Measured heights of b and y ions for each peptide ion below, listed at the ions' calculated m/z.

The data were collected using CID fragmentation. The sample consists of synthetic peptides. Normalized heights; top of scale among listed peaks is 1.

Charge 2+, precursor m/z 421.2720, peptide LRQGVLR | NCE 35
175.119; 0.66 y1
222.650; 0.01 y4 2+
228.140; 0.07 b4 2+
270.192; 0.31 b2
277.674; 0.06 b5 2+
288.203; 0.15 y2
334.216; 0.03 b6 2+
364.730; 0.22 y6 2+
387.271; 0.07 y3
398.251; 0.16 b3
444.293; 0.38 y4
455.272; 0.05 b4
554.341; 0.75 b5
572.352; 0.86 y5
667.425; 1.00 b6
728.453; 0.01 y6

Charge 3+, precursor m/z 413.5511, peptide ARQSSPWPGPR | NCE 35
165.100; 0.01 y3 2+
175.119; 0.02 y1
213.627; 0.45 y4 2+
222.122; 0.01 b4 2+
228.146; 0.01 b2
265.638; 0.03 b5 2+
272.172; 0.02 y2
306.666; 0.01 y5 2+
314.164; 0.07 b6 2+
329.193; 0.08 y3
355.193; 0.18 y6 2+
356.204; 0.08 b3
398.709; 0.53 y7 2+
407.204; 0.92 b7 2+
426.246; 1.00 y4
443.236; 0.02 b4
455.730; 0.06 b8 2+
484.241; 0.01 b9 2+
506.254; 0.03 y9 2+
530.268; 0.20 b5
584.305; 0.01 y10 2+
612.325; 0.02 y5
627.321; 0.01 b6
709.378; 0.03 y6
796.410; 0.01 y7
813.400; 0.16 b7

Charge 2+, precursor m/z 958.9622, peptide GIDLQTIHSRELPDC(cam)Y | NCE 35
286.140; 0.01 b3
342.112; 0.08 y2
399.224; 0.02 b4
457.139; 0.01 y3
483.256; 0.01 b9 2+
520.229; 0.01 y8 2+
527.282; 0.01 b5
554.192; 0.45 y4
561.307; 0.01 b10 2+
588.759; 0.01 y9 2+
625.828; 0.05 b11 2+
628.330; 0.03 b6
667.276; 0.08 y5
682.370; 0.12 b12 2+
695.825; 0.01 y11 2+
730.896; 0.02 b13 2+
741.414; 0.03 b7
759.854; 0.01 y12 2+
788.410; 0.23 b14 2+
796.318; 0.02 y6
816.396; 0.17 y13 2+
868.425; 0.19 b15 2+
873.909; 0.05 y14 2+
878.473; 0.13 b8
930.451; 0.01 y15 2+
952.419; 0.02 y7
965.505; 0.02 b9
1039.451; 0.27 y8
1121.606; 0.05 b10
1176.510; 0.40 y9
1250.649; 0.13 b11
1289.594; 0.11 y10
1363.733; 1.00 b12
1390.642; 0.13 y11
1460.786; 0.01 b13
1518.701; 0.03 y12
1575.812; 0.04 b14
1631.785; 0.01 y13
1746.812; 0.01 y14

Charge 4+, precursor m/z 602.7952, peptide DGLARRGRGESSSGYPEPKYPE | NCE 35
173.056; 0.01 b2
223.798; 0.01 b6 3+
245.113; 0.11 y2
257.143; 0.01 b5 2+
286.140; 0.01 b3
294.839; 0.01 b8 3+
313.846; 0.01 b9 3+
317.166; 0.04 y5 2+
335.193; 0.01 b6 2+
356.860; 0.02 b10 3+
357.177; 0.02 b4
363.704; 0.01 b7 2+
385.871; 0.01 b11 3+
408.177; 0.07 y3
414.881; 0.01 b12 3+
430.213; 0.68 y7 2+
441.754; 0.01 b8 2+
443.892; 0.01 b13 3+
462.899; 0.08 b14 3+
470.265; 0.02 b9 2+
511.745; 0.06 y8 2+
513.278; 0.01 b5
517.254; 0.95 b15 3+
534.786; 0.03 b10 2+
536.271; 0.02 y4
540.256; 0.01 y9 2+
549.605; 0.08 b16 3+
578.302; 0.03 b11 2+
580.601; 0.02 y16 3+
583.772; 0.08 y10 2+
592.619; 0.58 b17 3+
621.819; 0.01 b12 2+
624.970; 0.02 b18 3+
627.288; 0.01 y11 2+
632.634; 0.01 y17 3+
633.324; 0.43 y5
665.335; 0.01 b13 2+
667.668; 0.25 b19 3+
669.379; 0.01 b6
670.804; 0.01 y12 2+
693.845; 0.23 b14 2+
708.347; 0.03 y19 3+
722.023; 0.32 b20 3+
726.401; 0.01 b7
754.373; 0.04 b21 3+
762.367; 0.05 y6
765.049; 0.02 y21 3+
775.377; 1.00 b15 2+
859.420; 0.25 y7
882.502; 0.01 b8
888.425; 0.11 b17 2+
936.951; 0.01 b18 2+
939.523; 0.01 b9
948.448; 0.01 y17 2+
1000.998; 0.03 b19 2+
1022.483; 0.01 y8
1026.498; 0.01 y18 2+
1079.504; 0.01 y9
1155.598; 0.01 b11
1166.536; 0.01 y10
1340.600; 0.01 y12
1469.643; 0.01 y13

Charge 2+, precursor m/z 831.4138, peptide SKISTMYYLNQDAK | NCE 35
329.218; 0.20 b3
333.177; 0.05 y3
406.205; 0.01 b7 2+
416.250; 0.08 b4
426.217; 0.01 y7 2+
461.235; 0.07 y4
517.298; 0.10 b5
544.278; 0.02 b9 2+
573.268; 0.01 y9 2+
575.278; 0.42 y5
601.300; 0.01 b10 2+
623.792; 0.02 y10 2+
648.339; 0.26 b6
665.329; 0.01 b11 2+
667.308; 0.03 y11 2+
688.362; 0.42 y6
722.842; 0.02 b12 2+
723.850; 0.03 y12 2+
758.361; 0.04 b13 2+
787.898; 0.10 y13 2+
811.402; 0.36 b7
851.426; 0.70 y7
974.465; 0.27 b8
1014.489; 1.00 y8
1087.549; 0.30 b9
1145.530; 0.45 y9
1201.592; 0.10 b10
1246.577; 0.29 y10
1329.651; 0.08 b11
1333.609; 0.86 y11
1444.678; 0.37 b12
1446.693; 0.49 y12
1515.715; 0.12 b13
1574.788; 0.01 y13

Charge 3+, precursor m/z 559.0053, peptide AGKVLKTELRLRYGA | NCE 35
235.160; 0.01 b5 2+
257.161; 0.05 b3
290.166; 0.05 y5 2+
299.208; 0.01 b6 2+
310.140; 0.01 y3
356.229; 0.19 b4
368.217; 0.01 y6 2+
414.253; 0.02 b8 2+
424.759; 0.02 y7 2+
466.241; 0.02 y4
469.313; 0.11 b5
489.280; 0.02 y8 2+
539.804; 0.11 y9 2+
548.846; 0.01 b10 2+
579.325; 0.04 y5
597.408; 0.02 b6
603.851; 0.26 y10 2+
660.393; 1.00 y11 2+
683.438; 0.02 b12 2+
698.456; 0.01 b7
709.928; 0.74 y12 2+
735.426; 0.01 y6
773.975; 0.09 y13 2+
793.480; 0.03 b14 2+
802.486; 0.05 y14 2+
827.499; 0.16 b8
848.510; 0.01 y7
940.583; 0.01 b9
977.553; 0.01 y8
1078.600; 0.01 y9
1206.695; 0.01 y10
1209.768; 0.01 b11
1319.779; 0.01 y11

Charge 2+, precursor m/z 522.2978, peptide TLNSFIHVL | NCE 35
215.139; 0.27 b2
231.170; 0.02 y2
241.160; 0.01 y4 2+
329.182; 0.05 b3
358.211; 0.01 y6 2+
368.229; 0.13 y3
407.216; 0.07 b7 2+
415.232; 0.07 y7 2+
416.214; 0.14 b4
456.751; 0.49 b8 2+
471.774; 0.04 y8 2+
481.313; 0.28 y4
563.282; 0.05 b5
628.382; 0.20 y5
676.366; 0.03 b6
715.414; 0.22 y6
813.425; 0.05 b7
829.457; 1.00 y7
912.494; 0.09 b8
942.541; 0.01 y8

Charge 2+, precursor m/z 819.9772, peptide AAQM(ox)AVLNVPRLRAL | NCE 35
271.140; 0.03 b3
359.240; 0.07 y3
418.175; 0.04 b4
472.324; 0.30 y4
489.213; 0.17 b5
526.340; 0.09 y9 2+
584.319; 0.11 b11 2+
588.281; 0.19 b6
611.393; 0.33 y11 2+
701.365; 0.17 b7
718.911; 0.96 b13 2+
725.478; 0.64 y6
748.940; 0.14 y13 2+
754.430; 1.00 b14 2+
784.459; 0.08 y14 2+
824.547; 0.13 y7
914.476; 0.55 b9
938.589; 0.28 y8
1011.529; 0.02 b10
1051.673; 0.21 y9
1150.742; 0.46 y10
1167.630; 0.16 b11
1221.779; 0.06 y11
1280.714; 0.06 b12
1368.814; 0.01 y12

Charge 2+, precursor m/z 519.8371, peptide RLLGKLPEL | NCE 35
261.145; 0.02 y2
270.192; 0.01 b2
300.192; 0.01 y5 2+
341.242; 0.01 b6 2+
358.197; 0.62 y3
383.277; 0.05 b3
385.245; 0.01 y7 2+
389.769; 0.09 b7 2+
440.298; 0.17 b4
441.787; 0.01 y8 2+
454.290; 0.47 b8 2+
471.281; 0.12 y4
568.393; 0.22 b5
599.376; 0.01 y5
656.398; 0.01 y6
681.477; 1.00 b6
769.482; 0.01 y7
778.530; 0.01 b7
882.566; 0.01 y8
907.572; 0.01 b8